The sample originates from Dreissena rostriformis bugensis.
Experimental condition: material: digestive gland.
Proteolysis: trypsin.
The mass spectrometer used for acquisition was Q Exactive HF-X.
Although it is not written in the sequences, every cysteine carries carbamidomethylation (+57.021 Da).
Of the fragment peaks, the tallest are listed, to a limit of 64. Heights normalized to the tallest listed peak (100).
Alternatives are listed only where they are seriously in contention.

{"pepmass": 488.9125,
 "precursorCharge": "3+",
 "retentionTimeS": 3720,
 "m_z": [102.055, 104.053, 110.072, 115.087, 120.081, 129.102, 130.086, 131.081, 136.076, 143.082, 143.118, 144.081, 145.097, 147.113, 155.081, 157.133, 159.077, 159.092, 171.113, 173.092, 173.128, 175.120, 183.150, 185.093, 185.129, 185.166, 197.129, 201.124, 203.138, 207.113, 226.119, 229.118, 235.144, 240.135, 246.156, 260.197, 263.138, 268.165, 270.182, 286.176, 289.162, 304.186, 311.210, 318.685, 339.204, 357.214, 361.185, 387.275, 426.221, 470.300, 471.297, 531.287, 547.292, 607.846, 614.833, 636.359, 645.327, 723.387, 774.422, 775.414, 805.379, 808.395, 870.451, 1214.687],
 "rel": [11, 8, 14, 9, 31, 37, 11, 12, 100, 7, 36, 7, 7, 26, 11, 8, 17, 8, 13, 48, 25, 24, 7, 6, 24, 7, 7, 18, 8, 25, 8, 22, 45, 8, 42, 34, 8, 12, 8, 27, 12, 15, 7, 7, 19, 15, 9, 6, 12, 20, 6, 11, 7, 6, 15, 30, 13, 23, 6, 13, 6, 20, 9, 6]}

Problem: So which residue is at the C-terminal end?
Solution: Arginine, i.e. R.

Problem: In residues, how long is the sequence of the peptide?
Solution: It has 14 residues.

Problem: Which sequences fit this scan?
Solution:
1) YVTGSSFSPLHGGR [firm, 99%]

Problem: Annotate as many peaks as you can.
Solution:
175.120  y1+
289.162  y3+
426.221  y4+
636.359  y6+
318.685  y6++
723.387  y7+
870.451  y8+
263.138  b2+
235.144  a2+
110.072  imm H
120.081  imm F
136.076  imm Y